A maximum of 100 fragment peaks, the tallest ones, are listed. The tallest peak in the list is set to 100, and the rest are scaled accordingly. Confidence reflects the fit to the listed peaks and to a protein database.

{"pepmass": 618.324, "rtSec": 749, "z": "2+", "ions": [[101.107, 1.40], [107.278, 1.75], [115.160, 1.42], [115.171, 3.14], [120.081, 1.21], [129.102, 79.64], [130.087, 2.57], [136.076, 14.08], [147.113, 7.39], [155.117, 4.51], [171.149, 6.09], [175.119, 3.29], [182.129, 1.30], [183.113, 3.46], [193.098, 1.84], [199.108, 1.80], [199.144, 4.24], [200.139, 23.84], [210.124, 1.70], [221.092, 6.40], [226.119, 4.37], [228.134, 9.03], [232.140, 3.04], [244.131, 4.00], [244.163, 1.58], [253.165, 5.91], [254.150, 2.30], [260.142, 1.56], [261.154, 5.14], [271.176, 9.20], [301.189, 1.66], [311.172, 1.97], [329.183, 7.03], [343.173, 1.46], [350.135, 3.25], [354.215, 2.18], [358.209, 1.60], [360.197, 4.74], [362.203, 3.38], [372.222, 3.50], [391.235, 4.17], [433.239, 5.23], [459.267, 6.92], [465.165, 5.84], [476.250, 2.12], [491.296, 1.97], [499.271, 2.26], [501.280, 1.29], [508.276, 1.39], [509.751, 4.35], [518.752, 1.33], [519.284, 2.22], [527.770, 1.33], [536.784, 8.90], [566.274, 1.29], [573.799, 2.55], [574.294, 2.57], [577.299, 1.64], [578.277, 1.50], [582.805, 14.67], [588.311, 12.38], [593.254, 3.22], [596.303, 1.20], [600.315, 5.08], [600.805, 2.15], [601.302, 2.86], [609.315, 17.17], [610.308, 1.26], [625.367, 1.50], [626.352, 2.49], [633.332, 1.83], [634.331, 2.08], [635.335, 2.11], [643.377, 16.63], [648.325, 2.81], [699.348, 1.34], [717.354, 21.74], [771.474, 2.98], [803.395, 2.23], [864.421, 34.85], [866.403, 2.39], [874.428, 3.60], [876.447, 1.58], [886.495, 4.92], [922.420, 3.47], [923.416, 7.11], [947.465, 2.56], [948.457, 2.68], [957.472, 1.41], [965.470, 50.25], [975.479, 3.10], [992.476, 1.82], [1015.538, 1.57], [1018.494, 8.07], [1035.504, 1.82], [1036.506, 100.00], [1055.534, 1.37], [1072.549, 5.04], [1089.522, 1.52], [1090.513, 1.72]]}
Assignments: 175.119 = y1; 232.140 = y2; 360.197 = y3; 459.267 = y4; 588.311 = y5; 717.354 = y6; 864.421 = y7; 965.470 = y8; 1036.506 = y9; 518.752 = y9^2+; 582.805 = y10^2+; 200.139 = b2; 271.176 = b3; 372.222 = b4; 876.447 = b8; 343.173 = y3-17; 699.348 = y6-18; 947.465 = y8-18; 1018.494 = y9-18; 509.751 = y9-18^2+; 573.799 = y10-18^2+; 574.294 = y10-17^2+; 182.129 = b2-18; 183.113 = b2-17; 253.165 = b3-18; 254.150 = b3-17; 354.215 = b4-18; 501.280 = b5-18; 609.315 = parent-18^2+; 228.134 = internal-VQ; 301.189 = internal-KAT; 101.107 = immonium K; 120.081 = immonium F
Candidate sequences:
1. AKATFEEVQGR | 99%
Bond coverage: 10 of 10
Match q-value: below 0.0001
Organism: Cellulophaga lytica
Neutral mass: 1234.633 Da
Residues whose order the peaks leave open: none

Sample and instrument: Organisms in this study: Cellulophaga lytica and Pseudosulfitobacter pseudonitzschiae. Sample details: material: cells from agar colonies; medium: RMAR agar (1.2% agar). Proteins were cut into peptides with trypsin. Mass spectrometer Orbitrap Exploris 480, fragmentation HCD.